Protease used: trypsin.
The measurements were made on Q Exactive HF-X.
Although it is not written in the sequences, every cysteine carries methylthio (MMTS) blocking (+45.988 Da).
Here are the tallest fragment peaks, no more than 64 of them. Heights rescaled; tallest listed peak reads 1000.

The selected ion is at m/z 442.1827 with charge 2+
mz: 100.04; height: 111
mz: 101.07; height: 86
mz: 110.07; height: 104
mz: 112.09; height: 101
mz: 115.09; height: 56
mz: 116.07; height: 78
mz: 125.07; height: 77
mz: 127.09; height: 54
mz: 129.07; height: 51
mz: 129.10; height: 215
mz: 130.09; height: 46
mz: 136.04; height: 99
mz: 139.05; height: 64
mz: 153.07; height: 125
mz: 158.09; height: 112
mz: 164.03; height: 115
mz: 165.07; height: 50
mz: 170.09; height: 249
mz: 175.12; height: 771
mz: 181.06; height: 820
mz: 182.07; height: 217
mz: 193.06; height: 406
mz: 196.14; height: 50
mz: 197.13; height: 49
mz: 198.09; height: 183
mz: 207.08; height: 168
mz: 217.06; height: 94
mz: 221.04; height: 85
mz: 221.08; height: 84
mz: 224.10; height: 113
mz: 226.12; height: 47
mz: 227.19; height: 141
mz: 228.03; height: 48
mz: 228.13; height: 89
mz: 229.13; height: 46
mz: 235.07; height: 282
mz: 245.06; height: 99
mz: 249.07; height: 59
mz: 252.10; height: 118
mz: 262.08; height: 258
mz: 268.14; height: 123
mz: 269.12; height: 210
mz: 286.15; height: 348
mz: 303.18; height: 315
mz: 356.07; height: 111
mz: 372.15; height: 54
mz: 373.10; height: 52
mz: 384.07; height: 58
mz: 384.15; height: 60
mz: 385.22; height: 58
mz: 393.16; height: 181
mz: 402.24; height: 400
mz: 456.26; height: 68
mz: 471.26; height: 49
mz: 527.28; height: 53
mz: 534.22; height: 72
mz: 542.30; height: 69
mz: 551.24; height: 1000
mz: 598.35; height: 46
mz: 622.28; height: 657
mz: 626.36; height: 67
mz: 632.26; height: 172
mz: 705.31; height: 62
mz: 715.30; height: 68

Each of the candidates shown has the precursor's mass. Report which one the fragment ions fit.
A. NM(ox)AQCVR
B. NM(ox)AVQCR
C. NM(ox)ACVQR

C

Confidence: confident, 99%
Annotation: 175.12 y1 | 303.18 y2 | 402.24 y3 | 551.24 y4 | 622.28 y5 | 262.08 b2 | 158.09 y1-NH3 | 286.15 y2-NH3 | 385.22 y3-NH3 | 534.22 y4-NH3 | 705.31 y6-CH4SO | 198.09 b2-CH4SO | 245.06 b2-NH3 | 269.12 b3-CH4SO | 101.07 immonium Q | 112.09 immonium R-NH3